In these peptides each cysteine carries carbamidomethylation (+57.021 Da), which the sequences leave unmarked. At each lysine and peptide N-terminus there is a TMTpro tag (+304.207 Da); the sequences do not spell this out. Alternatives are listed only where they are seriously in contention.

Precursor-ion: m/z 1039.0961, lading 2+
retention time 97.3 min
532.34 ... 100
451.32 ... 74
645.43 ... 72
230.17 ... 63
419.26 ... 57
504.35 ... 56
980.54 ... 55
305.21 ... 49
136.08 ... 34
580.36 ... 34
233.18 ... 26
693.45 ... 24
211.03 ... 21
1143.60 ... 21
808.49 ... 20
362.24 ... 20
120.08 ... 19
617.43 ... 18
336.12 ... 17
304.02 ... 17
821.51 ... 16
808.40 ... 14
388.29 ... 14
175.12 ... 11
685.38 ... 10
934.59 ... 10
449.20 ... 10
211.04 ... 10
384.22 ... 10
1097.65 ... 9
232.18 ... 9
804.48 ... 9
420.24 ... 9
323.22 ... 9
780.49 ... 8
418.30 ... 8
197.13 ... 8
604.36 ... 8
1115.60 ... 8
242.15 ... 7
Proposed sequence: GGLIYGDYLQLEK - 99%
Molecular formula: C84[13C]14H155N17[15N]4O27
Calculated monoisotopic mass: 2076.1752 Da
Precursor mass error: +1.2 ppm
Share of listed intensity explained: 73%
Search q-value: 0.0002
Protein match: Tryptophan 2,3-dioxygenase (Tdo2, P21643)
Position in protein: 38-50
Species: Rattus norvegicus
Annotated peaks: {"136.08": "Imm-Y", "242.15": "int. LQ", "305.21": "intact tag", "336.12": "int. YGD", "362.24": "b1", "419.26": "b2", "449.20": "int. IYGD", "451.32": "y1", "504.35": "a3", "532.34": "b3", "580.36": "y2", "617.43": "a4", "645.43": "b4", "693.45": "y3", "780.49": "a5", "804.48": "y4-NH3", "808.49": "b5", "821.51": "y4", "934.59": "y5", "980.54": "b7", "1097.65": "y6", "1115.60": "a8", "1143.60": "b8"}

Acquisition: Biological source: Rattus norvegicus. Recorded for this sample: strain: Wistar (RjHan:WI), male; material: liver; fraction: 1. Proteins were proteolysed with trypsin. Instrument and fragmentation method: Q Exactive HF, HCD.